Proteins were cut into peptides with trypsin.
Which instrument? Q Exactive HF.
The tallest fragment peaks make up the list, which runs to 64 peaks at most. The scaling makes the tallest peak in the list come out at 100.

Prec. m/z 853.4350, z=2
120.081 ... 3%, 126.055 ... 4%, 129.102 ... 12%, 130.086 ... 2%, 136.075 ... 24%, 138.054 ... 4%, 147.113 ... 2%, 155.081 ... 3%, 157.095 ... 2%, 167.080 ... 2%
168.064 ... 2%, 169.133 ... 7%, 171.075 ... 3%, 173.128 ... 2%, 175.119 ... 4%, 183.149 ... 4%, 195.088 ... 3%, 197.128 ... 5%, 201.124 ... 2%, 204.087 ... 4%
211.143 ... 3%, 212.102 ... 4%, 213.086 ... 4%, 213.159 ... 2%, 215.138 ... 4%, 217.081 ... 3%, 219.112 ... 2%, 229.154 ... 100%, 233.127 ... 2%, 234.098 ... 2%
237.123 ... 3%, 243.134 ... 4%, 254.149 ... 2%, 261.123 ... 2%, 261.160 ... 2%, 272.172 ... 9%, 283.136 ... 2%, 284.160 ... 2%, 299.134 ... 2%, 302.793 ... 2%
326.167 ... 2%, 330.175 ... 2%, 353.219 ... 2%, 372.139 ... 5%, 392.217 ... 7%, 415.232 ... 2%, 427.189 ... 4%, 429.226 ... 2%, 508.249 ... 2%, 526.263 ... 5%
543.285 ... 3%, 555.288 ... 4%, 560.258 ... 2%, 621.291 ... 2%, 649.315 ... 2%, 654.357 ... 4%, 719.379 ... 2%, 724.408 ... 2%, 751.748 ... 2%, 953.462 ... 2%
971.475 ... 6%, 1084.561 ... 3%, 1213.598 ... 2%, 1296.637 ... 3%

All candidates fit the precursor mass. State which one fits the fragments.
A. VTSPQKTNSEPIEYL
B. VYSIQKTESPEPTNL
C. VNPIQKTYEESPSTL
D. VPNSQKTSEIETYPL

Candidate D. b and y ions that find a matching peak: 1 for A, 0 for B, 0 for C and 8 for D.

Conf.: 99%
Fragment matches: 229.15 is y2; 136.08 is immonium Y; 392.22 is y3; 169.13 is a2; 971.48 is b9; 197.13 is b2; 526.26 is b5; 555.29 is PNSQK internal; 212.10 is PN internal; 215.14 is EI-CO internal; 654.36 is b6; 427.19 is PNSQ internal; 243.13 is EI internal; 211.14 is y2-H2O; 1296.64 is b12-H2O; 1084.56 is b10; 217.08 is SE internal; 953.46 is b9-H2O; 233.13 is YP-CO internal; 261.12 is YP internal; 299.13 is PNS internal; 1213.60 is b11; 649.32 is b12-NH3 2+; 508.25 is b5-H2O